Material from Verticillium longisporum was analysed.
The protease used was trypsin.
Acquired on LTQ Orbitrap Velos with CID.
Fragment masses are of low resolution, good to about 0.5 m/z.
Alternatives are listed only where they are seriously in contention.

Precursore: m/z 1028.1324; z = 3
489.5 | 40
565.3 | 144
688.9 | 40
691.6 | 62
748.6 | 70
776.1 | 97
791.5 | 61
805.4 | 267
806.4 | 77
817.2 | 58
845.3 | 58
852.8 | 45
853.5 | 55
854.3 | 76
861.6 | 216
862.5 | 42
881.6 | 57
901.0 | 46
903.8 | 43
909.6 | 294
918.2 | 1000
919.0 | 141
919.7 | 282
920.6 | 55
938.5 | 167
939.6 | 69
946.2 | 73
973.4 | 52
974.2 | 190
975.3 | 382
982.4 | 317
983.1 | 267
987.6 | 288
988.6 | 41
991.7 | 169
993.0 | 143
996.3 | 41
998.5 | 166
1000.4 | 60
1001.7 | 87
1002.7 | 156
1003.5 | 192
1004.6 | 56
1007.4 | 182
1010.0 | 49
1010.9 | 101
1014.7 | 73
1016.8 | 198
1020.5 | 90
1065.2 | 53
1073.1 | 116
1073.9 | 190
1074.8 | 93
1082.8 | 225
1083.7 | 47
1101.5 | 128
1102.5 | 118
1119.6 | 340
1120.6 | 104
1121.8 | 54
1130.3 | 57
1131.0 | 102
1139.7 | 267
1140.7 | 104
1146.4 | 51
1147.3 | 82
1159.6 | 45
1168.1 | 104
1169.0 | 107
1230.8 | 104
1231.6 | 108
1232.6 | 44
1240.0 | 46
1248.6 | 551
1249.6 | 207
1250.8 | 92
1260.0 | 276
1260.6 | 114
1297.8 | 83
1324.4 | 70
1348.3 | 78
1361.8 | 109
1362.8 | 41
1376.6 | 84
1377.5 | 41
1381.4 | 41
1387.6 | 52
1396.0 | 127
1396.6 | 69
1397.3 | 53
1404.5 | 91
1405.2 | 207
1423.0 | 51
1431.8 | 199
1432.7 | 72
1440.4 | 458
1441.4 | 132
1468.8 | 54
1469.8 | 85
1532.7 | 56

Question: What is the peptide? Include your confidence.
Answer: AHLNEPEFYM[+15.9949]QC[+71.0371]GNIEVTNGGSDTLAGK
Est. probability: 90%

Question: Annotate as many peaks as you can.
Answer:
565.3 b5
688.9 b11^2+
748.6 y8
776.1 b12^2+
791.5 b7
805.4 y9
806.4 y9 13C
861.6 b14^2+
918.2 y18^2+ or b15^2+
938.5 b8
939.6 b8 13C
982.4 b16^2+
991.7 y19^2+
1003.5 y11-17
1004.6 y11-17 13C
1020.5 y11
1073.1 y20^2+
1082.8 b18^2+
1101.5 b9
1119.6 y12
1120.6 y12 13C
1139.7 b19^2+
1168.1 b20^2+
1240.0 b22^2+
1248.6 y13
1249.6 y13 13C
1297.8 b23^2+
1348.3 b24^2+
1361.8 y14
1362.8 y14 13C
1376.6 b11
1377.5 b11 13C
1440.4 b26^2+
1468.8 b27^2+